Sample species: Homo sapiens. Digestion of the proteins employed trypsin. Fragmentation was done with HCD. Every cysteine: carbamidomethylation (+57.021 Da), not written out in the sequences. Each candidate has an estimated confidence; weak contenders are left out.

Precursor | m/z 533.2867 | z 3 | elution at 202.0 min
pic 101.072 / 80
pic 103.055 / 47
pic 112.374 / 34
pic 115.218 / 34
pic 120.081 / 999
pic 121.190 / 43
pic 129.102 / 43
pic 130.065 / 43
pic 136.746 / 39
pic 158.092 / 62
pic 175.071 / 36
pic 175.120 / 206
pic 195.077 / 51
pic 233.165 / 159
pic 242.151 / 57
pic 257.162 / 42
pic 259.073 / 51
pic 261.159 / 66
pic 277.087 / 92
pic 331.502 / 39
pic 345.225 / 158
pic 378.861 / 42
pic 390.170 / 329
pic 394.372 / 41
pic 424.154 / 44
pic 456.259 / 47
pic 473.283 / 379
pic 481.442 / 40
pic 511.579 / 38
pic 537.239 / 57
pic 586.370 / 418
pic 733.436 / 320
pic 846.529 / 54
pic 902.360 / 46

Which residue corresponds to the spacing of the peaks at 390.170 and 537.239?
Measured gap 147.069 versus residue mass 147.068: a match to phenylalanine (F).

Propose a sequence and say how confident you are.
M[+15.9949]ELFSQLFIQAVR
Est. probability: 99%

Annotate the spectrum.
101.072 -> imm Q; 120.081 -> imm F; 158.092 -> y1-NH3; 175.120 -> y1; 233.165 -> int. LF-CO; 242.151 -> int. QL; 257.162 -> y2-NH3; 259.073 -> b2-H2O; 261.159 -> int. LF; 277.087 -> b2; 345.225 -> y3; 390.170 -> b3; 456.259 -> y4-NH3; 473.283 -> y4; 537.239 -> b4; 586.370 -> y5; 733.436 -> y6; 846.529 -> y7

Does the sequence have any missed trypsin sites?
No, none.

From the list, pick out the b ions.
b2, b3 and b4.

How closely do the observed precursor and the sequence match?
Calc. m/z 533.2851, error +3.0 ppm.

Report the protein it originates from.
Cancer-related nucleoside-triphosphatase (NTPCR, Q9BSD7), residues 118 to 130.